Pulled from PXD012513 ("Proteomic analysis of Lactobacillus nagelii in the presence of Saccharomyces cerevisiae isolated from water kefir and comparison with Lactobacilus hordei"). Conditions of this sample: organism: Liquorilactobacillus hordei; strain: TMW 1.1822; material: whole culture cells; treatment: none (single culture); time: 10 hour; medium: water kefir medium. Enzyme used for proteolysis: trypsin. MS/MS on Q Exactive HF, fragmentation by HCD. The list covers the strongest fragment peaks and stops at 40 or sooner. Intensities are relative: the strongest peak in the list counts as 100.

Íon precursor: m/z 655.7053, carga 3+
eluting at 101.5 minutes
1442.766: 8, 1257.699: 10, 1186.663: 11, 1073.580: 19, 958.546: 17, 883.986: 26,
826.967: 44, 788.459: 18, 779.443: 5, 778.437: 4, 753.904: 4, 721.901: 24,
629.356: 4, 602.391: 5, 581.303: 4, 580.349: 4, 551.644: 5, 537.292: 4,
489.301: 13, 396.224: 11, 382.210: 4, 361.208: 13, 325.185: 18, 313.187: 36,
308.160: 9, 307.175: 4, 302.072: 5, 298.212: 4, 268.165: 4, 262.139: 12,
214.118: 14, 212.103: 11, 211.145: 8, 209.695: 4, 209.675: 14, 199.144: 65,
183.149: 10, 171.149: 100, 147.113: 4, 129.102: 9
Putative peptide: VVNPLGQAIDGLGEIKVDK [0.99]
Modified residues: none
Calculated mass: 1964.0942 Da
Cleavages seen: 15 of 18
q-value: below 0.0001
Source protein: ATP synthase subunit alpha (atpA, A0A3S6QPP2)
Location: 107-125
Taxon: Liquorilactobacillus hordei
Order not fixed by the main ion series: G11-L12, G13-E14
Fragment assignments:
129.10 y1-H2O+
147.11 y1+
171.15 a2+
183.15 int(PL-CO)
199.14 b2+
211.15 int(PL)
212.10 int(NP)
214.12 int(VN)
262.14 y2+
268.17 int(PLG)
313.19 b3+
325.19 int(NPL)
361.21 y3+
382.21 int(NPLG)
396.22 int(PLGQ)
489.30 y4+
537.29 y10++
551.64 y16+++
580.35 b6+
602.39 y5+
629.36 y12++
721.90 y14++
778.44 y15++
779.44 b8+
788.46 y7+
826.97 y16++
883.99 y17++
958.55 y9+
1073.58 y10+
1186.66 y11+
1257.70 y12+
1442.77 y14+